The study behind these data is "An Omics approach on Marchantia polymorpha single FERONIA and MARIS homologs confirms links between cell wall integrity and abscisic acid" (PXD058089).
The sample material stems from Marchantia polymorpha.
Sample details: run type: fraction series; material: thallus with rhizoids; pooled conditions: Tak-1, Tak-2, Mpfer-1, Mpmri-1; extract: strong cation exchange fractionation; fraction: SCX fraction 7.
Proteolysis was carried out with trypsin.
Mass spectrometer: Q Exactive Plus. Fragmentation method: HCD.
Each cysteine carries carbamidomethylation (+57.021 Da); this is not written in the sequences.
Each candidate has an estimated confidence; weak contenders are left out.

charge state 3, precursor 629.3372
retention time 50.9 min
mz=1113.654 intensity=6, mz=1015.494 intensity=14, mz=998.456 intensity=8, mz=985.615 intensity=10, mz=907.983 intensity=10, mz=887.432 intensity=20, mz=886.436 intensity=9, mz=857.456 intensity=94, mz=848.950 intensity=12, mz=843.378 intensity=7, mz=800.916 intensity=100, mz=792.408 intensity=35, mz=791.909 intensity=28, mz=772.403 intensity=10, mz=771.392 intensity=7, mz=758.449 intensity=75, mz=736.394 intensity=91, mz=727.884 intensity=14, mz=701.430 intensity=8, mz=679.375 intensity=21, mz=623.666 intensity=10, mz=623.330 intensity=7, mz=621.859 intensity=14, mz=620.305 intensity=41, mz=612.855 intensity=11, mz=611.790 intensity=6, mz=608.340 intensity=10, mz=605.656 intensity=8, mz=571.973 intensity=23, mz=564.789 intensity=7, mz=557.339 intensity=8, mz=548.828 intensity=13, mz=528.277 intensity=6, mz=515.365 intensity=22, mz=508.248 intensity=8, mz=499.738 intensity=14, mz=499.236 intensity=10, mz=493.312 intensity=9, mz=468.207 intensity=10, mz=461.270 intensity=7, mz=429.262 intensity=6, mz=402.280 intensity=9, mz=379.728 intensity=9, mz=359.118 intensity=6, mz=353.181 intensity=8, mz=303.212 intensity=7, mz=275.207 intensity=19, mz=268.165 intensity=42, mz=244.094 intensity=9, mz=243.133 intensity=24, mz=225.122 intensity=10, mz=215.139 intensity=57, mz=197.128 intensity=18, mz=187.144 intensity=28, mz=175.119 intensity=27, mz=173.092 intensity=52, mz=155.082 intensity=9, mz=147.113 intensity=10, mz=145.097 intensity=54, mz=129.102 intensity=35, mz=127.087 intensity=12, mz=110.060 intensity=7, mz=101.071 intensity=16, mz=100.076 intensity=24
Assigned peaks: 101.071 immonium Q, 145.097 a2, 155.082 b2-18, 173.092 b2, 175.119 y1, 187.144 internal TL-28, 197.128 internal TL-18, 215.139 internal TL, 225.122 internal LE-18, 243.133 internal LE, 244.094 internal EN, 268.165 b3-18, 303.212 y2, 359.118 internal END, 379.728 y7(2+), 402.280 y3, 429.262 y8(2+), 493.312 y9(2+), 515.365 y4, 548.828 y10-17(2+), 557.339 y10(2+), 571.973 y15(3+), 605.656 y16(3+), 612.855 y11-18(2+), 621.859 y11(2+), 623.330 p-18(3+), 623.666 p-17(3+), 679.375 y12(2+), 701.430 y6, 727.884 y13-17(2+), 736.394 y13(2+), 758.449 y7, 791.909 y14-18(2+), 792.408 y14-18(2+)+i, 800.916 y14(2+), 848.950 y15-17(2+), 857.456 y15(2+), 907.983 y16(2+), 985.615 y9
Assignment: ATLENDEQKVGADIVKR
P(correct): 0.99
Formula: C79H136N24O29 | Precursor error: -0.4 ppm | Matched intensity: 76% | Bonds covered: 15 of 16 | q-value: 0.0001 | From protein: RuBisCO large subunit-binding protein subunit beta, chloroplastic (AXG93_3040s1370, A0A176VZV5) | Organism: Marchantia polymorpha | Observed mass: 1884.990 Da